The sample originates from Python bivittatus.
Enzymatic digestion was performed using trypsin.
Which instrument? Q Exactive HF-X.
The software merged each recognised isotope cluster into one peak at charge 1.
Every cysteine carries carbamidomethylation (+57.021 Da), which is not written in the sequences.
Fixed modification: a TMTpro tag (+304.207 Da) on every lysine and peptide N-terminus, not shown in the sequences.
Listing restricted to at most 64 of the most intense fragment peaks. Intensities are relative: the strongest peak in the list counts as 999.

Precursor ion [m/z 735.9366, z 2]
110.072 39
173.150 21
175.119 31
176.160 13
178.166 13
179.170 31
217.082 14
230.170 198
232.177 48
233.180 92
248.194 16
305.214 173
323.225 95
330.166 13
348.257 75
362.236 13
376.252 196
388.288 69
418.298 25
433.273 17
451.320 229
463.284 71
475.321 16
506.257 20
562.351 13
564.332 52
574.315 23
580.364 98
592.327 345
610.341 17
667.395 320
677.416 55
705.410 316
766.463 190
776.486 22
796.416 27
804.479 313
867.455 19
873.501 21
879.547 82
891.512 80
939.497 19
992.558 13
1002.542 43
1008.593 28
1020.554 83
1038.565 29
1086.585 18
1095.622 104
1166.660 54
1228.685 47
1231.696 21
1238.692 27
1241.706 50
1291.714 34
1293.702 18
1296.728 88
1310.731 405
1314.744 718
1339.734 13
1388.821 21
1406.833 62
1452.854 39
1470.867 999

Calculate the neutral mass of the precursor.
1469.859 Da, the result of (m/z minus 1.00728) times 2.

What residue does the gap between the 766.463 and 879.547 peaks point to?
Spacing 113.084 -> leucine or isoleucine (L/I), residue mass 113.084.

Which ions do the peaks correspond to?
{"internal-SE": 217.082, "cleaved tag": 305.214, "internal-SEI": 330.166, "a1": 348.257, "b1": 376.252, "y1": 451.320, "b2": 463.284, "y2-H2O": 562.351, "a3": 564.332, "b3-H2O": 574.315, "y2": 580.364, "b3": 592.327, "y3": 667.395, "a4": 677.416, "b4": 705.410, "y4": 766.463, "a5": 776.486, "b5": 804.479, "b6-H2O": 873.501, "y5": 879.547, "b6": 891.512, "a7": 992.558, "b7-H2O": 1002.542, "y6": 1008.593, "b7": 1020.554, "y7": 1095.622, "parent": 1470.867}

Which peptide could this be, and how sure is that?
ASEIVSEK
Reliability: 99%

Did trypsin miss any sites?
No.

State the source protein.
Nebulette isoform X1 (NEBL, A0A9F2NVJ8), residues 475 to 482.

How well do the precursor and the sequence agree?
The mass error is 0.0 ppm, as the calculated m/z is 735.9366.